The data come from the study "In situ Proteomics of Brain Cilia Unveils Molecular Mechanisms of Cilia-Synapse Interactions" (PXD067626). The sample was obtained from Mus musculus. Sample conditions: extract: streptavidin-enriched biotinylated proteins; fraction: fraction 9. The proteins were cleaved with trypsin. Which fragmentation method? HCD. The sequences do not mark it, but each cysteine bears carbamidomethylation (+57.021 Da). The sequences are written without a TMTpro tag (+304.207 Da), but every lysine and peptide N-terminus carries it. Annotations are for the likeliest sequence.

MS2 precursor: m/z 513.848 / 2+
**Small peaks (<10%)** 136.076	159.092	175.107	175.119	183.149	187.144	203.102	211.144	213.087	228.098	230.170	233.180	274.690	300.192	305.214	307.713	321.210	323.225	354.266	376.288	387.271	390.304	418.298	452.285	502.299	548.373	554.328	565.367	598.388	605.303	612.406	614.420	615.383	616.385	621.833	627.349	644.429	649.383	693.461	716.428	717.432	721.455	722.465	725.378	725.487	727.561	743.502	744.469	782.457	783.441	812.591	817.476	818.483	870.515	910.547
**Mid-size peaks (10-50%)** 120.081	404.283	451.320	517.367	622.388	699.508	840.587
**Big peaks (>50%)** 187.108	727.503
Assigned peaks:
  183.149 int LP-CO
  187.108 y2
  211.144 int LP
  300.192 y3
  305.214 tag ion
  376.288 a1
  404.283 b1
  517.367 b2
  614.420 b3
  699.508 a4
  727.503 b4
  812.591 a5
  840.587 b5
Proposed sequence: VLPIIPA (toss-up, 45%); else VIPILPA (toss-up, 45%); else something else (long shot, 10%)
Mass alone cannot separate the I and L versions.